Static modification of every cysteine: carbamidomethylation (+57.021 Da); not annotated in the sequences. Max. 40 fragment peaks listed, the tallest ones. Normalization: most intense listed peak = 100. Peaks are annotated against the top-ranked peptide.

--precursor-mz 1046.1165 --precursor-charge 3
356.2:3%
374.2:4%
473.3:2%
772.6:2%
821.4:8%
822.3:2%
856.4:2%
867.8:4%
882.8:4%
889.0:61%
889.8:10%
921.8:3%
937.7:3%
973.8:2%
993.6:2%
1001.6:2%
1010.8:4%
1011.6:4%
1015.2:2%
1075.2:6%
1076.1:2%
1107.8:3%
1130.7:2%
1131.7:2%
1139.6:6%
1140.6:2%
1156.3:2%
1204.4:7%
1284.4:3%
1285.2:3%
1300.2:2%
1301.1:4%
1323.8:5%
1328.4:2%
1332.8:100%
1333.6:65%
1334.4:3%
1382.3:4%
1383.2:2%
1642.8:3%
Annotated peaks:
mz,ion
937.7,y15++
1010.8,y16++
1075.2,y18++
1139.6,y19++
1204.4,y20++
1284.4,y21++
856.4,y21+++
1332.8,y22++
889.0,y22+++
1382.3,y23++
921.8,y23+++
374.2,b3
473.3,b4
1130.7,y19-H2O++
356.2,b3-H2O
Best candidate: (ac)-TTEVPCEEGAM(ox)TMPEETMESHLYHLR
Reliability: 60%
Competing matches: (ac)-TTEVPCEEGAMTM(ox)PEETMESHLYHLR (25%)
Source protein: Exon junction complex core component (Mago, Q5EFD2)
Protein's organism: Trypanosoma cruzi
Neutral mass: 3135.328 Da

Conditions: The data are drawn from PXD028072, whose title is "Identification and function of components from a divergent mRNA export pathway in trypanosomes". Material from Trypanosoma cruzi Dm28c was analysed. Sample details: strain: Dm28c; treatment: pull-down bait TcSub2. Protease used: trypsin. Measurements were performed with LTQ Orbitrap XL ETD as the instrument. Low-resolution MS/MS; allow 0.5 m/z on fragment masses.